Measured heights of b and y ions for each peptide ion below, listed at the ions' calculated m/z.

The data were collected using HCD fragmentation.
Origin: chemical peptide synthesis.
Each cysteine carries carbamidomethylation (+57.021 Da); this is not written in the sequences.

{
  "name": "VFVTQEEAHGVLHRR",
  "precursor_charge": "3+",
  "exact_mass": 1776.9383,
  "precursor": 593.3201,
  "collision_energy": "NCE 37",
  "mz": [175.119, 247.144, 346.213, 369.230, 437.760, 473.278, 537.799, 602.321, 666.350, 716.874, 737.453, 766.408, 839.942],
  "intensity": [40, 56, 2, 3, 6, 24, 20, 24, 21, 100, 3, 91, 29],
  "ion": ["y1", "b2", "b3", "y6²⁺", "y7²⁺", "y8²⁺", "y9²⁺", "y10²⁺", "y11²⁺", "y12²⁺", "y6", "y13²⁺", "y14²⁺"]
}

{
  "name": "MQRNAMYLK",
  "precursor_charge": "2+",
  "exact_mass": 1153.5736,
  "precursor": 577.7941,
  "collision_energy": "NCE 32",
  "mz": [147.113, 260.106, 260.197, 301.147, 366.668, 416.207, 423.260, 448.199, 504.741, 512.274, 530.250, 554.301, 601.287, 625.338, 732.328, 739.381, 895.391, 1008.475, 1023.540],
  "intensity": [71, 3, 37, 6, 7, 6, 12, 6, 2, 4, 3, 3, 19, 2, 69, 3, 100, 43, 2],
  "ion": ["y1", "b2", "y2", "b5²⁺", "b6²⁺", "b3", "y3", "b7²⁺", "b8²⁺", "y8²⁺", "b4", "y4", "b5", "y5", "b6", "y6", "b7", "b8", "y8"]
}

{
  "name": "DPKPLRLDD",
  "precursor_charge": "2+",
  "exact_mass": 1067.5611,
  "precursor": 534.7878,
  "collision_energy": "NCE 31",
  "mz": [213.087, 341.182, 364.701, 410.756, 428.748, 468.269, 477.274, 631.341, 728.394, 856.489],
  "intensity": [4, 3, 5, 4, 12, 2, 100, 2, 96, 3],
  "ion": ["b2", "b3", "y6²⁺", "b7²⁺", "y7²⁺", "b8²⁺", "y8²⁺", "y5", "y6", "y7"]
}

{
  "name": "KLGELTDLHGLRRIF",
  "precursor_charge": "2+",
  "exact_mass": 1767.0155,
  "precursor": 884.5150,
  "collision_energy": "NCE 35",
  "mz": [166.086, 242.186, 299.208, 428.250, 435.271, 449.772, 506.314, 541.334, 563.828, 642.382, 670.893, 704.457, 735.415, 745.434, 757.409, 761.478, 763.926, 801.976, 820.468, 870.493, 898.537, 1007.552, 1011.621, 1064.573, 1126.648, 1177.658, 1227.696, 1340.780],
  "intensity": [3, 9, 5, 11, 21, 5, 100, 12, 6, 5, 32, 4, 5, 38, 65, 12, 21, 14, 15, 6, 12, 11, 73, 5, 5, 3, 6, 4],
  "ion": ["y1", "b2", "b3", "b4", "y3", "y7²⁺", "y8²⁺", "b5", "y9²⁺", "b6", "y11²⁺", "y5", "y12²⁺", "b13²⁺", "b7", "y6", "y13²⁺", "b14²⁺", "y14²⁺", "b8", "y7", "b9", "y8", "b10", "y9", "b11", "y10", "y11"]
}

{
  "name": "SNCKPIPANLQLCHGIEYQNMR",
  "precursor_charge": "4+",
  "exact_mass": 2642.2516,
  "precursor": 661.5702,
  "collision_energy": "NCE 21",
  "mz": [202.082, 306.159, 350.676, 356.166, 362.113, 399.202, 420.202, 434.721, 477.229, 490.208, 491.742, 516.906, 548.284, 554.601, 564.277, 574.269, 592.615, 601.971, 612.314, 644.985, 648.645, 654.285, 668.856, 686.340, 700.345, 710.827, 711.324, 718.691, 761.389, 774.856, 814.733, 817.401, 831.398, 840.367, 845.911, 852.747, 868.435, 888.419, 902.453, 923.938, 966.975, 972.464, 982.477, 1010.472, 1077.533, 1147.531],
  "intensity": [15, 2, 13, 4, 4, 15, 7, 21, 2, 2, 32, 3, 36, 13, 3, 5, 14, 2, 13, 6, 100, 24, 7, 3, 63, 52, 51, 2, 6, 87, 32, 2, 39, 11, 2, 2, 11, 46, 5, 20, 8, 29, 16, 3, 4, 1],
  "ion": ["b2", "y2", "b6²⁺", "y5²⁺", "b3", "b7²⁺", "y3", "b8²⁺", "y7²⁺", "b4", "b9²⁺", "y12³⁺", "b10²⁺", "y13³⁺", "b15³⁺", "y9²⁺", "y14³⁺", "b16³⁺", "b11²⁺", "b17³⁺", "y16³⁺", "y10²⁺", "b12²⁺", "y17³⁺", "b6", "y11²⁺", "y5", "y18³⁺", "y19³⁺", "y12²⁺", "y20³⁺", "b14²⁺", "y13²⁺", "y6", "b15²⁺", "y21³⁺", "b8", "y14²⁺", "b16²⁺", "y15²⁺", "b17²⁺", "y16²⁺", "b9", "y8", "y18²⁺", "y9"]
}

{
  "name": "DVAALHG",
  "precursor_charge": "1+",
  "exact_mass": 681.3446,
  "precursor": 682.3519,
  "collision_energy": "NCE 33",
  "mz": [213.098, 215.103, 286.140, 326.182, 357.177, 397.219, 468.257, 470.261, 607.320],
  "intensity": [100, 11, 47, 19, 50, 6, 7, 9, 9],
  "ion": ["y2", "b2", "b3", "y3", "b4", "y4", "y5", "b5", "b6"]
}

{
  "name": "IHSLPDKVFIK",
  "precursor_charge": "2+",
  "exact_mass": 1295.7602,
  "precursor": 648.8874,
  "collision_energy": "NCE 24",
  "mz": [147.113, 251.150, 260.197, 338.182, 407.265, 451.266, 506.334, 519.293, 523.816, 575.835, 592.345, 634.429, 663.346, 749.456, 791.441, 846.508, 890.509, 959.592, 1037.578, 1046.625, 1150.662],
  "intensity": [14, 96, 9, 24, 8, 14, 1, 7, 3, 9, 59, 12, 8, 1, 2, 45, 4, 16, 10, 100, 9],
  "ion": ["y1", "b2", "y2", "b3", "y3", "b4", "y4", "b9²⁺", "y9²⁺", "b10²⁺", "y10²⁺", "y5", "b6", "y6", "b7", "y7", "b8", "y8", "b9", "y9", "b10"]
}

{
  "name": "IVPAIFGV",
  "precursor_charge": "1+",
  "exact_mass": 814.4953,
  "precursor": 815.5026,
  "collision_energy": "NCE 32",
  "mz": [175.108, 213.160, 310.213, 322.176, 381.250, 435.260, 494.334, 506.297, 603.350, 641.402, 698.424, 702.419],
  "intensity": [3, 14, 8, 19, 30, 11, 16, 3, 100, 6, 3, 3],
  "ion": ["y2", "b2", "b3", "y3", "b4", "y4", "b5", "y5", "y6", "b6", "b7", "y7"]
}